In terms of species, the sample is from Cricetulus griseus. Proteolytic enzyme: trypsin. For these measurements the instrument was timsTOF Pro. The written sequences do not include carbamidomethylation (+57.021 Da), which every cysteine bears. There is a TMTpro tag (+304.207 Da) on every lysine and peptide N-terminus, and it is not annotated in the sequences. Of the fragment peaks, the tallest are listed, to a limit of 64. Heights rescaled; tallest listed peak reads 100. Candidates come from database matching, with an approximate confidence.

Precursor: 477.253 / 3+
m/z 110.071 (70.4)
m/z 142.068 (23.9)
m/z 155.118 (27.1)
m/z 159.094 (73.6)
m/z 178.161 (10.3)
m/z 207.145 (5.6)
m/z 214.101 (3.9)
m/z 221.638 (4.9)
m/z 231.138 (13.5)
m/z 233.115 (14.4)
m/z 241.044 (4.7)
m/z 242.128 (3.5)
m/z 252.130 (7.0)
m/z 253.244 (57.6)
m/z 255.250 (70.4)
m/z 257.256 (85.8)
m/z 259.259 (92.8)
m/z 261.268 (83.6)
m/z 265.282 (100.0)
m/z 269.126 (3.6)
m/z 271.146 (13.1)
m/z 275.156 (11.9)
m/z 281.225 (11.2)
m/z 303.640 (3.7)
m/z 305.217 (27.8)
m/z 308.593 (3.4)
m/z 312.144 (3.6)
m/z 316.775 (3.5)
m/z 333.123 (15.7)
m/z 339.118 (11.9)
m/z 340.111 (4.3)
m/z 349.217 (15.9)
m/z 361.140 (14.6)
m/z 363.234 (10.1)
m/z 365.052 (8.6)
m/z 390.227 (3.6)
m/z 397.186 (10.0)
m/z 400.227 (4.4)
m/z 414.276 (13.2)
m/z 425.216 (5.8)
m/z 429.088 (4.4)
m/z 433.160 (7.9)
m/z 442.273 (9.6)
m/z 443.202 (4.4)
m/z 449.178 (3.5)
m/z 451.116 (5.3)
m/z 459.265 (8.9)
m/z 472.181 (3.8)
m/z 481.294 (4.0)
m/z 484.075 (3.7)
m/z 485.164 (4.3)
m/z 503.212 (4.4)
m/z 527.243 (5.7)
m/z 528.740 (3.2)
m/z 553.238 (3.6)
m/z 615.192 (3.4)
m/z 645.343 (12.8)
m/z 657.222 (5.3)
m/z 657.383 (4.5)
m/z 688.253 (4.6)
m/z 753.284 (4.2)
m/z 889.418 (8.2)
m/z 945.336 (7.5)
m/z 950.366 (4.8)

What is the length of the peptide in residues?
Its length is 9 residues.

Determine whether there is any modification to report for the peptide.
No, none.

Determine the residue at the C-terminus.
Arginine (R).

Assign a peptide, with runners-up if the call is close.
HVDEWNIGR
Estimated confidence: 90%
Competing matches: -

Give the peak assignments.
H immonium: 110.07
W immonium: 159.09
b1^2+: 221.64
a1: 414.28
b1: 442.27
y4: 459.27
y5: 645.34
y7: 889.42

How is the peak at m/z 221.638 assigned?
Peak at m/z 221.638, assigned b1^2+: the first residue (H), charge 2+.

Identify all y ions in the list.
y4, y5 and y7.